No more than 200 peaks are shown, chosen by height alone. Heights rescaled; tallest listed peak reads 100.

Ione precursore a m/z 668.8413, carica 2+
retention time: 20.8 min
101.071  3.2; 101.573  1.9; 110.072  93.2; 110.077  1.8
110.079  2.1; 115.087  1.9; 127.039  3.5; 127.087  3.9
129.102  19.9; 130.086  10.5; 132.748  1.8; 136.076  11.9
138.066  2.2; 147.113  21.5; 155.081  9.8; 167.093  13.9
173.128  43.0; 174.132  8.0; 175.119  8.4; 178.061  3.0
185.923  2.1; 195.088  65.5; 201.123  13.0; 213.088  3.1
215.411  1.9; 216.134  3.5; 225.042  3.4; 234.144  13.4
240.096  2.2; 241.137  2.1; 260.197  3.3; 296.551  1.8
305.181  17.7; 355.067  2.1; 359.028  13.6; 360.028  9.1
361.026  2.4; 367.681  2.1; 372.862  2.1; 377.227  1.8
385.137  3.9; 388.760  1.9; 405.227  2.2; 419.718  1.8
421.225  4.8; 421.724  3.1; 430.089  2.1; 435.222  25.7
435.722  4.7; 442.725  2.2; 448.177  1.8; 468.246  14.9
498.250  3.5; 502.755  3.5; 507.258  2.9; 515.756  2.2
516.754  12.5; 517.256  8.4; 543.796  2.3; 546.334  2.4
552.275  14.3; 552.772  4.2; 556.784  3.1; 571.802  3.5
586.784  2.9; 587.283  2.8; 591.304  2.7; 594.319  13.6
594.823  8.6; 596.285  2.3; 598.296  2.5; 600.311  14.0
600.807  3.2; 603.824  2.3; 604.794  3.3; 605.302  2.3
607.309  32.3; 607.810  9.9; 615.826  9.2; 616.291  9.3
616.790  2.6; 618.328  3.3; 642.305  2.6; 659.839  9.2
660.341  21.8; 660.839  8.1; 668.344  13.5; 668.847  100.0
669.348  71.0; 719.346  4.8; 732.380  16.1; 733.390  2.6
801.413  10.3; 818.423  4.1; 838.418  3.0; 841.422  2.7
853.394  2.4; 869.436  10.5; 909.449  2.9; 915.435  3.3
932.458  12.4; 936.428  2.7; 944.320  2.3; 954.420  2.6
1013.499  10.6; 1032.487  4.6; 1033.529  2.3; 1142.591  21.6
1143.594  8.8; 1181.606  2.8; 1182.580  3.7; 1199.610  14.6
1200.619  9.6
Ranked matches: {"HGPINVNHYASK": "99%"}
Modifications: none | Theoretical neutral mass: 1335.6684 Da | Precursor mass error: -0.3 ppm | Intensity explained: 50% | Bonds covered: 10 of 11 | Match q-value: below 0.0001 | Species: Homo sapiens | Precursor neutral mass: 1335.668 Da | Residues the ladder does not order: P3-I4
Identified fragments: 147.113 [y1 +K], 234.144 [y2 +S], 305.181 [y3 +A], 468.246 [y4 +Y], 719.346 [y6 +NH], 818.423 [y7 +V], 932.458 [y8 +N], 1142.591 [y10 +PI], 571.802 [y10^2], 1199.610 [y11 +G], 600.311 [y11^2], 195.088 [b2 +HG], 405.227 [b4 +PI], 618.328 [b6 +NV], 732.380 [b7 +N], 869.436 [b8 +H], 435.222 [b8^2], 1032.487 [b9 +Y], 516.754 [b9^2], 552.275 [b10^2 +A], 129.102 [y1-H2O], 130.086 [y1-NH3], 216.134 [y2-H2O], 915.435 [y8-NH3], 1181.606 [y11-H2O], 1182.580 [y11-NH3], 591.304 [y11-H2O^2], 586.784 [b11-H2O^2], 167.093 [a2], 377.227 [a4], 659.839 [p-H2O^2], 127.087 [internal GP-CO], 155.081 [internal GP], 110.072 [Imm-H], 136.076 [Imm-Y], 435.722 [b8^2 iso1], 517.256 [b9^2 iso1], 552.772 [b10^2 iso1], 587.283 [b11-H2O^2 iso1], 600.807 [y11^2 iso1], 733.390 [b7 iso1], 1143.594 [y10 iso1], 1200.619 [y11 iso1]

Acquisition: The analysed material came from Homo sapiens. Label-free proteomic comparison of the two craniopharyngioma subtypes, adamantinomatous (ACP) and papillary (PCP), using frozen tumor tissue. Six ACP and six PCP tumors were each analysed by single-run LC-MS/MS to find subtype-associated protein changes. Frozen tumor tissue digested with trypsin; label-free nanoLC-MS/MS on Ultimate 3000 RSLC with EASY-Spray C18 50 cm column coupled to Q Exactive Plus, data-dependent top-15 HCD acquisition. Conditions of this sample: material: tumor tissue; clinical group: adamantinomatous craniopharyngioma. Digestion protease: trypsin. Run on Q Exactive Plus, fragmented with HCD.